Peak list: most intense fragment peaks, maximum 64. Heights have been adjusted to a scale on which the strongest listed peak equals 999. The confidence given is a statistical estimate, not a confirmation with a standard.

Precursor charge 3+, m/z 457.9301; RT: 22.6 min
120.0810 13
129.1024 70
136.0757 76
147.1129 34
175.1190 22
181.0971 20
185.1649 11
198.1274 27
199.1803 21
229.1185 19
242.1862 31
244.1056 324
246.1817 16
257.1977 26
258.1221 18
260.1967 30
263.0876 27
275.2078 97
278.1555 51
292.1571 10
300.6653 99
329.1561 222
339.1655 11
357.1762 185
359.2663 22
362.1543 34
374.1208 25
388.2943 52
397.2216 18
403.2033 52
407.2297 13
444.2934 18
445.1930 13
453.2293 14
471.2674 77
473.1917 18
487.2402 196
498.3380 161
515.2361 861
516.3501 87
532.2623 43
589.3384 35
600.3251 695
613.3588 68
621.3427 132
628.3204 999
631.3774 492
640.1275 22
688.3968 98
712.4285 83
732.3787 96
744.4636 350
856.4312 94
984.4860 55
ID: GRDWIIDQIKK [99%]
Elemental formula: C62H102N18O17
Precursor mass error: +1.0 ppm
Matched intensity: 74%
Bonds covered: 8 of 10
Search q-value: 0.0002
Neutral mass: 1370.768 Da
Residues the ladder does not order: G1-D3
Fragment assignments: 147.11: y(1)+, 275.21: y(2)+, 388.29: y(3)+, 516.35: y(4)+, 631.38: y(5)+, 744.46: y(6)+, 329.16: b(3)+, 515.24: b(4)+, 258.12: b(4)++, 628.32: b(5)+, 856.43: b(7)+, 984.49: b(8)+, 129.10: y(1)-H2O+, 257.20: y(2)-H2O+, 498.34: y(4)-H2O+, 487.24: a(4)+, 600.33: a(5)+, 229.12: int(ID), 242.19: int(IK), 357.18: int(IDQ)

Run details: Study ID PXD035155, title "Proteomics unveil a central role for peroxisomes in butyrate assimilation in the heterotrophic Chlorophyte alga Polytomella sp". organism=Polytomella sp. SAG 198.80. Experimental condition: strain: SAG 198.80; material: cells; medium: HBP medium with butyrate (1 gC/L); time: exponential growth phase. Digestion protease: trypsin. MS used: Q Exactive HF.